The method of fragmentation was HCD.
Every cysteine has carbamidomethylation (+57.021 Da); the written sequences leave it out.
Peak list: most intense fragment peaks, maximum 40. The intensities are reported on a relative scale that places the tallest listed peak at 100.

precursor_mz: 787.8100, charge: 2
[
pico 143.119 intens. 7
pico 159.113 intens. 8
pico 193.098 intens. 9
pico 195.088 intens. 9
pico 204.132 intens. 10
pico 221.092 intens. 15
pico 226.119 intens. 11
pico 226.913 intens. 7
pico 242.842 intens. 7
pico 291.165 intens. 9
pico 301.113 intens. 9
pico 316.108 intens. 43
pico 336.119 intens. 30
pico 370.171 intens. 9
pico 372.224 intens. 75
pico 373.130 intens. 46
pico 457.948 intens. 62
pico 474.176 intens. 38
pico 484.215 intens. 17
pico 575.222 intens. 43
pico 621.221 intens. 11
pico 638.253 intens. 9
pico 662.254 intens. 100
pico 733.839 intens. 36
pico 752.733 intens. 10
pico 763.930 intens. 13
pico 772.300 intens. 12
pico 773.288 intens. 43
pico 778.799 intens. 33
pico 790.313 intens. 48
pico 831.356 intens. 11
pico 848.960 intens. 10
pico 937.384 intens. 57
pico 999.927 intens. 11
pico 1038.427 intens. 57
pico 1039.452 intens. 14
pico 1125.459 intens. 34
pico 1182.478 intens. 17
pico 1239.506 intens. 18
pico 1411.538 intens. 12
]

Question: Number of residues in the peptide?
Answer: It contains 15 residues.

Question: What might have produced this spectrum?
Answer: YGDGGSTFQSTTGHC
Posterior probability: 99%
Other candidates: none found

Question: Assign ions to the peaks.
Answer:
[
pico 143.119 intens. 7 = ?
pico 159.113 intens. 8 = ?
pico 193.098 intens. 9 = a2
pico 195.088 intens. 9 = int GH
pico 204.132 intens. 10 = ?
pico 221.092 intens. 15 = b2
pico 226.119 intens. 11 = ?
pico 226.913 intens. 7 = ?
pico 242.842 intens. 7 = ?
pico 291.165 intens. 9 = ?
pico 301.113 intens. 9 = ?
pico 316.108 intens. 43 = y2
pico 336.119 intens. 30 = b3
pico 370.171 intens. 9 = ?
pico 372.224 intens. 75 = ?
pico 373.130 intens. 46 = y3
pico 457.948 intens. 62 = ?
pico 474.176 intens. 38 = y4
pico 484.215 intens. 17 = ?
pico 575.222 intens. 43 = y5
pico 621.221 intens. 11 = ?
pico 638.253 intens. 9 = ?
pico 662.254 intens. 100 = y6
pico 733.839 intens. 36 = ?
pico 752.733 intens. 10 = ?
pico 763.930 intens. 13 = ?
pico 772.300 intens. 12 = y7-H2O
pico 773.288 intens. 43 = y7-NH3
pico 778.799 intens. 33 = precursor-H2O(2+)
pico 790.313 intens. 48 = y7
pico 831.356 intens. 11 = ?
pico 848.960 intens. 10 = ?
pico 937.384 intens. 57 = y8
pico 999.927 intens. 11 = ?
pico 1038.427 intens. 57 = y9
pico 1039.452 intens. 14 = ?
pico 1125.459 intens. 34 = y10
pico 1182.478 intens. 17 = y11
pico 1239.506 intens. 18 = y12
pico 1411.538 intens. 12 = y14
]

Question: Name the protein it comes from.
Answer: Heterogeneous nuclear ribonucleoprotein H (HNRNPH1, P31943), residues 276 to 290.

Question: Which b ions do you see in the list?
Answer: b2 and b3.